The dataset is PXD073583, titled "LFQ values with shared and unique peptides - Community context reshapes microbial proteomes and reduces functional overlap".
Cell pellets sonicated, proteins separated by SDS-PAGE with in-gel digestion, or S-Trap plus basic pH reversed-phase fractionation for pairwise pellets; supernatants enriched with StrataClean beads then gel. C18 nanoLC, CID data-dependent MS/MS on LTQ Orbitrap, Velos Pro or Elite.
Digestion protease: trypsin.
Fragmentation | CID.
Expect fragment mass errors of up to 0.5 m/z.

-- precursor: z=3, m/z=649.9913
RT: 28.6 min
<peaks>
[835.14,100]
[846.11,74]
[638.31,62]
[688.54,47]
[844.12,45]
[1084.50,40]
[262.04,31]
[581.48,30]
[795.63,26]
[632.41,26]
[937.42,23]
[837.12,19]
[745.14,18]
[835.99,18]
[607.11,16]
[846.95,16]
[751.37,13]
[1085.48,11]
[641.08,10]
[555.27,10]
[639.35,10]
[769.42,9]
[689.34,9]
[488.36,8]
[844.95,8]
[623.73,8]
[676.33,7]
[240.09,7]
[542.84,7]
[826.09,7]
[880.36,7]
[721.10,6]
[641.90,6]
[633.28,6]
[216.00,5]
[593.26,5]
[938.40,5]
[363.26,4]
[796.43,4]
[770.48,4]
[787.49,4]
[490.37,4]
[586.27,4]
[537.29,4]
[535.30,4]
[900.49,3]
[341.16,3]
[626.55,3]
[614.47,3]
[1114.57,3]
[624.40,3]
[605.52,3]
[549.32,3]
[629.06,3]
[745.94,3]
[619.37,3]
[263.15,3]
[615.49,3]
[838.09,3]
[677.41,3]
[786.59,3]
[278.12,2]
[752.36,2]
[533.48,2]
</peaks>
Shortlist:
* EKTTIVDGEGNKADIDSR (99%)
Mods: none | Precursor error: -1.3 ppm | Matched intensity: 55% | Cleavages seen: 10 of 17 | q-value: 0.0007 | Protein's organism: Butyrivibrio fibrisolvens | Residues the ladder does not order: V6-D7, G8-E9, G10-K12, A13-D14, I15-D16, S17-R18
Peak annotations: 262.04: y2, 490.37: y4, 676.33: y6, 488.36: y9++, 581.48: y11++, 688.54: y13++, 745.14: y14++, 795.63: y15++, 846.11: y16++, 607.11: y17+++, 844.12: b16++, 900.49: y8-H2O, 837.12: y16-H2O++, 240.09: b2-H2O, 341.16: b3-H2O, 555.27: b5-H2O, 769.42: b7-H2O, 835.14: b16-H2O++, 677.41: y6 M+1